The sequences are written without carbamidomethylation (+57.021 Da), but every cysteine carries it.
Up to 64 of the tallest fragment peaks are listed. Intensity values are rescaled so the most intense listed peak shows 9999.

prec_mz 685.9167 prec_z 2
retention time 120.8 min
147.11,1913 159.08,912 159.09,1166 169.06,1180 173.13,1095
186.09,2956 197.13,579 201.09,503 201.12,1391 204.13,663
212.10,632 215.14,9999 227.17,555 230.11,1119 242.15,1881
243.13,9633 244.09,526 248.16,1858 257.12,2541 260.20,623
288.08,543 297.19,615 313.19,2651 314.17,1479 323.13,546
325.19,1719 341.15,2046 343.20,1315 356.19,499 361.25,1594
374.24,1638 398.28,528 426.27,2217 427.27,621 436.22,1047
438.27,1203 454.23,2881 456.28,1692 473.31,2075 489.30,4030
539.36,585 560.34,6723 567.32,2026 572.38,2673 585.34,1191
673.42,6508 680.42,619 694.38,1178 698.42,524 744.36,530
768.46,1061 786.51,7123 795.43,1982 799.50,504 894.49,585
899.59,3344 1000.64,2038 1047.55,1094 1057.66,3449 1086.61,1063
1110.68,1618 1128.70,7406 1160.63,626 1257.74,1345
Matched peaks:
- 147.11: y1
- 248.16: y2
- 361.25: y3
- 489.30: y5
- 560.34: y6
- 673.42: y7
- 786.51: y8
- 899.59: y9
- 1000.64: y10
- 1057.66: y11
- 1128.70: y12
- 1257.74: y13
- 243.13: b2
- 314.17: b3
- 1110.68: y12-H2O
- 454.23: b5-H2O
- 567.32: b6-H2O
- 215.14: a2
- 159.08: int. GT
- 201.09: int. EA
- 212.10: int. AGT-H2O
- 227.17: int. LL
- 230.11: int. AGT
- 313.19: int. IAGA
- 343.20: int. AGTL
Sequences that fit:
  IEAGTLLIAGAITK [almost certain]
Modified residues: none
Elemental formula: C62H111N15O19
Mass error: +0.6 ppm
Backbone bonds with an ion: 12 of 13
Source protein: UDP-N-acetylglucosamine 1-carboxyvinyltransferase (murA, Q6MRK7)
Location: 230-243
Organism: Bdellovibrio bacteriovorus
Neutral mass: 1369.819 Da
Probably mixed in: LQVEHPITEIVTGYDLVK (3+, m/z 685.38): b2 242.15, y6 694.38, y8 894.49, b9 1047.55, b10 1160.63

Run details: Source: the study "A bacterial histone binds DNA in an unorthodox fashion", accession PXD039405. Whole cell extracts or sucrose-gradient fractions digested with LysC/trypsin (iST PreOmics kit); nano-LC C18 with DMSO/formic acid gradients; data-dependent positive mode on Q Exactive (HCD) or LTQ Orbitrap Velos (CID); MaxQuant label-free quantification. Sample details: organism: Bdellovibrio bacteriovorus; material: cells; extract: whole cell extract; method: Q Exactive, HCD, 120 min gradient. Proteolysis was carried out with trypsin. Peptide fragmentation: HCD.